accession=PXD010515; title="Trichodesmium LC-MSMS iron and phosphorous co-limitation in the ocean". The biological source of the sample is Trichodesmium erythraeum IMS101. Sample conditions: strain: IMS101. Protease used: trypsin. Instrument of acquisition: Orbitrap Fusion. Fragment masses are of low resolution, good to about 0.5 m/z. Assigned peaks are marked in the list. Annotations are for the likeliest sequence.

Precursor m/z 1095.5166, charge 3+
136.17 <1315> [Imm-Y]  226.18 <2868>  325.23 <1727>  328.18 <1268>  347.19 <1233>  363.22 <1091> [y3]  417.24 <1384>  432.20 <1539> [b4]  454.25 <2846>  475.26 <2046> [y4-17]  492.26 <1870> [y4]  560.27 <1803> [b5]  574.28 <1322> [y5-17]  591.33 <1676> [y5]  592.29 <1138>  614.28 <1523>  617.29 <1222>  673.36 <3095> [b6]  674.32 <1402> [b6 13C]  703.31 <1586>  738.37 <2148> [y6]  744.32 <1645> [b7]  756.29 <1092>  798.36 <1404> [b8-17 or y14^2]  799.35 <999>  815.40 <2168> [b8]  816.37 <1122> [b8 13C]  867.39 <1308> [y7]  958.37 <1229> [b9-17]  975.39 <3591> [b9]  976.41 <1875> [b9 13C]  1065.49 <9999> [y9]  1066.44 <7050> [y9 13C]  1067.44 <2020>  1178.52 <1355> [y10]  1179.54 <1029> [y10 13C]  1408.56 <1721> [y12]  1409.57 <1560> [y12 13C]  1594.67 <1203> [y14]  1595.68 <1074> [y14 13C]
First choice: NVAM[Oxidation]QIAAC[Carbamidomethyl]PQVEYVSVDDIPTEFVESEK - very high
Mods: oxidation on M4 and carbamidomethylation on C9 | Elemental formula: C142H222N34O51S2 | Theoretical neutral mass: 3283.5265 Da | Precursor mass error: +0.5 ppm | Explained intensity: 74% | Organism: Trichodesmium erythraeum | Order taken from the database: N1-M4, P10-V15, S16-V17, P21-T22, S27-K29